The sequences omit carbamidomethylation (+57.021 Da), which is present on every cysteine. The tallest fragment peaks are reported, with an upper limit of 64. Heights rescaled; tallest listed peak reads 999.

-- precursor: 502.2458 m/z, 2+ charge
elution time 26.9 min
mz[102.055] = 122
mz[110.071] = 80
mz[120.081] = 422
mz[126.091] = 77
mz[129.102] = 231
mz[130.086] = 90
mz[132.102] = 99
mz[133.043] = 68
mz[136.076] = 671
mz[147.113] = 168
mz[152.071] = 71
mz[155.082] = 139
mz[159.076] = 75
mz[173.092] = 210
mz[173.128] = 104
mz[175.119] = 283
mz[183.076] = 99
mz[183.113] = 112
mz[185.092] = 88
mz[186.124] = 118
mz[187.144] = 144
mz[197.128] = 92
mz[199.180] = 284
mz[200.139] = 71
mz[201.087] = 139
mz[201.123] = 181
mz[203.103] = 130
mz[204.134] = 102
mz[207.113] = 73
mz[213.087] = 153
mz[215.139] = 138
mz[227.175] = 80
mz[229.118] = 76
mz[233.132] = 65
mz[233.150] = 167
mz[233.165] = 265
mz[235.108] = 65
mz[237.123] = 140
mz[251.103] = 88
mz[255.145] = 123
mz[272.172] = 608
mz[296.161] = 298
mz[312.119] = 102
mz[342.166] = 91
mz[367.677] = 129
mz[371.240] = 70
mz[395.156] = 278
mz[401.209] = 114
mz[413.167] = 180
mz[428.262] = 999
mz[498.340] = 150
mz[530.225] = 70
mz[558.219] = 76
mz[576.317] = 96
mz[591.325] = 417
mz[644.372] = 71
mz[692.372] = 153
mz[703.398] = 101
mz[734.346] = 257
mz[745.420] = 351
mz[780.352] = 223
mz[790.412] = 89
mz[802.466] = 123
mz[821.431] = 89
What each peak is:
102.055 → imm(E)
136.076 → imm(Y)
155.082 → a2
173.092 → internal AE-CO
175.119 → y1
183.076 → b2
197.128 → internal VP
201.087 → internal AE
255.145 → y2-NH3
272.172 → y2
312.119 → b3
371.240 → y3
395.156 → b4-H2O
413.167 → b4
428.262 → y4
558.219 → b5-H2O
591.325 → y5
692.372 → y6
Proposed peptide: [Gln->pyro-Glu]-QAETYGVPR
Conf.: 0.99
PTMs: cyclisation to pyroglutamate on the N-terminus | Formula: C44H66N12O15 | Matched intensity: 43% | Bond coverage: 7 of 8 | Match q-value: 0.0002 | Neutral mass: 1002.477 Da | Residues whose order the peaks leave open: Q1-A2

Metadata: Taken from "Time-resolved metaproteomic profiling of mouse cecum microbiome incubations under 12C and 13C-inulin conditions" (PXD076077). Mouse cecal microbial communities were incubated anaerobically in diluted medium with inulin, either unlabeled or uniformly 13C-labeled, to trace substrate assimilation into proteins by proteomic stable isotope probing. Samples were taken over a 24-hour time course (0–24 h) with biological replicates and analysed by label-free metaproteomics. Cecal microbial cells incubated anaerobically at 37 °C in 10-fold diluted Gifu medium with 4 g/l inulin or U-13C-inulin; proteins trypsin-digested; label-free DDA LC-MS/MS on Orbitrap Fusion. Digestion protease: trypsin. Mass spectrometer Orbitrap Fusion, fragmentation HCD.